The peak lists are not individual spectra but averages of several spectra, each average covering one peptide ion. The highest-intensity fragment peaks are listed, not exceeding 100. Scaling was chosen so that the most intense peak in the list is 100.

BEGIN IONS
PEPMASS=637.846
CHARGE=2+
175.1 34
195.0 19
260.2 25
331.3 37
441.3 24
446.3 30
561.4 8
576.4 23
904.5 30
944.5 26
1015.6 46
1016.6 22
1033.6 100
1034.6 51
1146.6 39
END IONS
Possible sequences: {"KIEDTIEDAIK": "99%"}
Modified residues: none
Bonds covered: 6 of 10
Order not shown by the fragments: D4-E7, I10-K11
Explained peaks:
260.2,y2
331.3,y3
446.3,y4
904.5,y8
1033.6,y9
1146.6,y10
944.5,b8
1015.6,b9
1016.6,b9+i
1034.6,y9+i

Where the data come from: Material from Zea mays was analysed. Precursors were fragmented using HCD. Fragment m/z values are accurate only to about 0.5.